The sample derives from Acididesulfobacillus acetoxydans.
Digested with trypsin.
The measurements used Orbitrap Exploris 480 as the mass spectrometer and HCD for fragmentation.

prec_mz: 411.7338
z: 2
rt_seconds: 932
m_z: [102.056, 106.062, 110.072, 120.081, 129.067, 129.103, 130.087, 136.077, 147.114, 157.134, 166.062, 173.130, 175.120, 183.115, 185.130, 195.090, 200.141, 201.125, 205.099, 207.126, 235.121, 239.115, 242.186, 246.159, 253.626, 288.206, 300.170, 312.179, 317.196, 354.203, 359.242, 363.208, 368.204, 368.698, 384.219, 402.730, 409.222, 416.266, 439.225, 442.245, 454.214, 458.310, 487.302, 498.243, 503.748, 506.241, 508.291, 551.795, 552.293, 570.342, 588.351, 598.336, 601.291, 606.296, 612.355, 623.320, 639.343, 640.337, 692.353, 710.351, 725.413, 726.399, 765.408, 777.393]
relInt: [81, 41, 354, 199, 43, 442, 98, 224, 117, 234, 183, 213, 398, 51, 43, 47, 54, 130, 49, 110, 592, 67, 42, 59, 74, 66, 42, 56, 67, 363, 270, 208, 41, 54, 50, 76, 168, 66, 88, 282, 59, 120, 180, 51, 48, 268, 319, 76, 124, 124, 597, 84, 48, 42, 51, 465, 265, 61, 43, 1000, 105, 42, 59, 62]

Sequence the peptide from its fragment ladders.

Precursor at m/z 411.7338 and 2+, hence neutral mass 821.453 Da.

y ions: C-terminus first, starting mass water plus a proton (19.018):
y1 175.120: +156.102 = R
y2 246.159: +71.039 = A
y3 317.196: +71.037 = A
y4 416.266: +99.070 = V
y5 487.302: +71.036 = A
y6 588.351: +101.049 = T
y7 725.413: +137.062 = H
End of the y ladder to MH+: 97.05 = P

We match the spectrum to PHTAVAAR, calculated mass 821.451 Da.

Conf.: 99%
Assignments: y1+ = 175.120; y2+ = 246.159; y3+ = 317.196; y4+ = 416.266; y5+ = 487.302; y6+ = 588.351; y7+ = 725.413; y7++ = 363.208; b2+ = 235.121; y3-NH3+ = 300.170; y6-H2O+ = 570.342; y7-H2O++ = 354.203; a2+ = 207.126; prec-H2O++ = 402.730; internal HTAV = 409.222; imm. H = 110.072